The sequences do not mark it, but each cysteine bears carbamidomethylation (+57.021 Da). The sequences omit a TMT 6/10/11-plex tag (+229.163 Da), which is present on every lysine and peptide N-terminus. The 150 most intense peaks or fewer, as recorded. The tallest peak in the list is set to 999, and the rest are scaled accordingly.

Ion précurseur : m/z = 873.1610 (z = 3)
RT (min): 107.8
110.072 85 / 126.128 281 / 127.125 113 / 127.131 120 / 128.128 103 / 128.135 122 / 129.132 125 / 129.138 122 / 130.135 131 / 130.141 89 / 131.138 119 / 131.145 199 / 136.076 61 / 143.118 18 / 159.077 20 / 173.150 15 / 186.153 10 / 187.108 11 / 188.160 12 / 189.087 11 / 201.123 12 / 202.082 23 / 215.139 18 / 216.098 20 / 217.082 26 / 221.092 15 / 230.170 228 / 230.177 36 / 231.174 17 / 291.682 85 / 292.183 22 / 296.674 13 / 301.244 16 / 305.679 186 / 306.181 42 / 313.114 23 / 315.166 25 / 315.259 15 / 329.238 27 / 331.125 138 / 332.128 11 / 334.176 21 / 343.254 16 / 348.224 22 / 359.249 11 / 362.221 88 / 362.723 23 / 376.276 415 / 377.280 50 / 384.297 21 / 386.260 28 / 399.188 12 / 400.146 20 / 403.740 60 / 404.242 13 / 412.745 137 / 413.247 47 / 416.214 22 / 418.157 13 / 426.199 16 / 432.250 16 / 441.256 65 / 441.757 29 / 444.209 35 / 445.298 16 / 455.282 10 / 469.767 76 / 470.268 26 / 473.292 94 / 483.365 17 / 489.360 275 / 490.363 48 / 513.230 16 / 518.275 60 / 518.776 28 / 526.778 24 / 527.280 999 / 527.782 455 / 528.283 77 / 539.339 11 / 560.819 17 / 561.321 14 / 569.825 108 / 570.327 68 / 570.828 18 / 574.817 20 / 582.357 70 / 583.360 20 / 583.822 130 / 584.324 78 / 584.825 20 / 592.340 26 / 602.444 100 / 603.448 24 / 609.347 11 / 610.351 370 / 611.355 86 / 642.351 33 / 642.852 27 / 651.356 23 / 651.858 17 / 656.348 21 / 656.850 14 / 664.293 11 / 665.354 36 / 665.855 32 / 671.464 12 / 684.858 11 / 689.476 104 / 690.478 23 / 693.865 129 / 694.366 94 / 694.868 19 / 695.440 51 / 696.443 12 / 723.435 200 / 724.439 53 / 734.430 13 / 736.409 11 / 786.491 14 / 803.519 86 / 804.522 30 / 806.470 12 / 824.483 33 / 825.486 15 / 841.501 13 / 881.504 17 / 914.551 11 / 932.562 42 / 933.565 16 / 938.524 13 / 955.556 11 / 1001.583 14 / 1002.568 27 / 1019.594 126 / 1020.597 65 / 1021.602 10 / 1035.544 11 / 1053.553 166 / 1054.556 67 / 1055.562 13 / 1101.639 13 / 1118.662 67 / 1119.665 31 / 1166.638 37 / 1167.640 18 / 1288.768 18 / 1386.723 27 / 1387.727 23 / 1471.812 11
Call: VGSHITGGDIYGIVSENSLIK
Est. probability: 0.99
PTMs: only the fixed ones; Elemental formula: C111[13C]8H195N27[15N]2O36; Calculated mass: 2616.4529 Da; Precursor mass error: +3.2 ppm; Share of listed intensity explained: 91%
Ion assignments: 110.07 imm. H; 126.13 tag reporter; 127.13 tag reporter; 127.13 tag reporter; 128.13 tag reporter; 128.14 tag reporter; 129.13 tag reporter; 129.14 tag reporter; 130.14 tag reporter; 130.14 tag reporter; 131.14 tag reporter; 131.15 tag reporter; 136.08 imm. Y; 159.08 int TG; 187.11 int VS; 189.09 int SE-CO; 201.12 int SL; 202.08 int NS; 215.14 int IT; 216.10 int TGG; 217.08 int SE; 221.09 int YG; 230.17 tag ion; 231.17 tag ion isotope; 296.67 b(4)-H2O++; 301.24 a(1); 305.68 b(4)++; 306.18 b(4)++ isotope; 313.11 int SEN-H2O; 315.17 int NSL; 329.24 b(1); 331.13 int SEN; 332.13 int SEN isotope; 334.18 int IYG; 359.25 y(1)-NH3; 362.22 b(5)++; 362.72 b(5)++ isotope; 376.28 y(1); 377.28 y(1) isotope; 386.26 b(2); 403.74 b(6)-H2O++; 404.24 b(6)-H2O++ isotope; 412.75 b(6)++; 413.25 b(6)++ isotope; 418.16 int SENS; 432.25 b(7)-H2O++; 441.26 b(7)++; 441.76 b(7)++ isotope; 444.21 int ENSL; 445.30 a(3); 455.28 b(3)-H2O; 469.77 b(8)++; 470.27 b(8)++ isotope; 473.29 b(3); 489.36 y(2); 490.36 y(2) isotope; 518.28 b(9)-H2O++; 518.78 b(9)-H2O++ isotope; 527.28 b(9)++; 527.78 b(9)++ isotope; 528.28 b(9)++ 2nd isotope; 574.82 b(10)-H2O++; 582.36 a(4); 583.36 a(4) isotope; 583.82 b(10)++; 584.32 b(10)++ isotope; 584.83 b(10)++ 2nd isotope; 592.34 b(4)-H2O; 602.44 y(3); 603.45 y(3) isotope; 610.35 b(4); 611.36 b(4) isotope; 656.35 b(11)-H2O++; 656.85 b(11)-H2O++ isotope; 665.35 b(11)++; 665.86 b(11)++ isotope; 671.46 y(4)-H2O; 684.86 b(12)-H2O++; 689.48 y(4); 690.48 y(4) isotope; 693.87 b(12)++; 694.37 b(12)++ isotope; 694.87 b(12)++ 2nd isotope; 695.44 a(5); 696.44 a(5) isotope; 723.44 b(5); 724.44 b(5) isotope; 786.49 y(5)-NH3; 803.52 y(5); 804.52 y(5) isotope; 806.47 b(6)-H2O; 824.48 b(6); 825.49 b(6) isotope; 881.50 b(7); 914.55 y(6)-H2O; 932.56 y(6); 933.57 y(6) isotope; 938.52 b(8); 1001.58 y(7)-H2O; 1002.57 y(7)-NH3; 1019.59 y(7); 1020.60 y(7) isotope; 1021.60 y(7) 2nd isotope; 1035.54 b(9)-H2O; 1053.55 b(9); 1054.56 b(9) isotope; 1055.56 b(9) 2nd isotope; 1101.64 y(8)-NH3; 1118.66 y(8); 1119.67 y(8) isotope; 1166.64 b(10); 1167.64 b(10) isotope; 1288.77 y(10); 1386.72 b(12); 1387.73 b(12) isotope

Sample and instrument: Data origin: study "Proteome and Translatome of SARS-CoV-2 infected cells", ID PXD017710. The sample derives from Homo sapiens. Sample conditions: run type: fraction series; material: cells; fraction: 7. Digested with trypsin. Spectra were recorded on Q Exactive HF using HCD fragmentation.